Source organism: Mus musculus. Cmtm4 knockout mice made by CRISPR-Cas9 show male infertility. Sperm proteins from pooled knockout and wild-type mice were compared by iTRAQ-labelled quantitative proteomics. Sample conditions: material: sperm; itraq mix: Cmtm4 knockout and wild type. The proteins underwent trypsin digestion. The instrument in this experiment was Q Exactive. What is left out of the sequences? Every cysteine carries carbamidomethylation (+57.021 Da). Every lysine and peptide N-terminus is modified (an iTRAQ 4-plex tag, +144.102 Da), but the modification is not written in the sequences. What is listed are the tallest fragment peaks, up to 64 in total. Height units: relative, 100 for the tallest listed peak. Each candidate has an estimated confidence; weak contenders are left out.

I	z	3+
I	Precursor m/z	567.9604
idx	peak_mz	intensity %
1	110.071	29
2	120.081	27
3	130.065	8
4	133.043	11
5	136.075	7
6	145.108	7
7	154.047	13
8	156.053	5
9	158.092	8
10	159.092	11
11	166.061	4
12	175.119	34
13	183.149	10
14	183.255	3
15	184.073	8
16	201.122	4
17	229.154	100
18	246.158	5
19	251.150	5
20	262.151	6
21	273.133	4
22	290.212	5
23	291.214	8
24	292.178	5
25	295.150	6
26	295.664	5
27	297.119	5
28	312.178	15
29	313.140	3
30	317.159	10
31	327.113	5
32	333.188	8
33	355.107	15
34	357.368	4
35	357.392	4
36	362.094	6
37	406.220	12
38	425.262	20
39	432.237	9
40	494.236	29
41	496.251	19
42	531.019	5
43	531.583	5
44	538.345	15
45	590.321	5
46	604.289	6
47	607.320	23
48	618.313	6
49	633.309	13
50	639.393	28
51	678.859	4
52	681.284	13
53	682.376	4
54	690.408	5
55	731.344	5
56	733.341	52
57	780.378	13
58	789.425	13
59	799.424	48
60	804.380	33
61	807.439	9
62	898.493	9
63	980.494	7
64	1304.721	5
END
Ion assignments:
y1 +R	175.119
y2 +H	312.178
y3 +I	425.262
y4 +L	538.345
y5 +T	639.393
y6 +C	799.424
y7 +V	898.493
b1 +T	246.158
b2 +W	432.237
b3 +W	618.313
b4 +D	733.341
b5 +A	804.380
y1-NH3	158.092
y2-NH3	295.150
a3	590.321
IH internal	251.150
imm H	110.071
imm C(cam)	133.043
imm W	159.092
tag ion	145.108
Best candidate: TWWDAVCTLIHR
Confidence: confident
PTMs: only the fixed ones; Elemental formula: C75[13C]3H116N21[15N]O19S; Precursor mass error: +0.9 ppm; Bonds covered: 11 of 11; From protein: E3 SUMO-protein ligase RanBP2 (Ranbp2, Q9ERU9); Location: 530-541; Organism: Mus musculus; Order not shown by the fragments: none